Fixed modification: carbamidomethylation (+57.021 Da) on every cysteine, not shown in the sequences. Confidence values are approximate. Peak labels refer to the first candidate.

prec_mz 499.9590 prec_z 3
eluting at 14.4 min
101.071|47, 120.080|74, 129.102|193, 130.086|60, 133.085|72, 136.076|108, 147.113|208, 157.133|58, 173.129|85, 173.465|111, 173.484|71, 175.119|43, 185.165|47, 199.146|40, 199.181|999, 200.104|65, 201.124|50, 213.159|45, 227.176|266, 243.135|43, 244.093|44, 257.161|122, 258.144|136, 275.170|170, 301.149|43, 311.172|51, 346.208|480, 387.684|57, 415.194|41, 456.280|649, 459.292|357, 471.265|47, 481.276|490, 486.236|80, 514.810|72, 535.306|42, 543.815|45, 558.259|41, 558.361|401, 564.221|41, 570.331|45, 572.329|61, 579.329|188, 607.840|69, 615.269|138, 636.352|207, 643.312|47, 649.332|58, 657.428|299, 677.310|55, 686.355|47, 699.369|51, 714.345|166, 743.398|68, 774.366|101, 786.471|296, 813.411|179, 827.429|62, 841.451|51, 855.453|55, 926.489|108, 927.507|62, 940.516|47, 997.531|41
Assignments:
mz,ion
147.113,y1 +K
275.170,y2 +Q
346.208,y3 +A
459.292,y4 +I
558.361,y5 +V
657.428,y6 +V
786.471,y7 +E
514.810,y8^2+ +K(+114.04)
572.329,y9^2+ +D
636.352,y11^2+ +AG
227.176,b2 +II
841.451,b7
940.516,b8 +V
129.102,y1-18
130.086,y1-17
257.161,y2-18
258.144,y2-17
199.181,a2
185.165,int(VI-28)
199.146,int(VV)
200.104,int(AQ)
213.159,int(VI)
244.093,int(AGD)
415.194,int(GDK(+114.04))
101.071,imm(Q)
Best candidate: IIAGDK(+114.04)EVVIAQK - firm
Formula: C66H116N18O21 | Matched intensity: 55% | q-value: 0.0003 | Source protein: Protein transport protein Sec31A (Sec31a, Q3UPL0) | Position in protein: 106-118 | Taxon: Mus musculus | Precursor neutral mass: 1496.855 Da | Order not fixed by the main ion series: A3-G4

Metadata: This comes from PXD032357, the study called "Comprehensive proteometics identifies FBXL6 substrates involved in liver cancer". Source organism: Mus musculus. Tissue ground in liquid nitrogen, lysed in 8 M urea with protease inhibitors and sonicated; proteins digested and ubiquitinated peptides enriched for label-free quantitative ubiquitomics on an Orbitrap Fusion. Experimental condition: material: liver tissue; health: hepatocellular carcinoma. enzyme=trypsin. For these measurements the instrument was Orbitrap Fusion and fragmentation was done by HCD.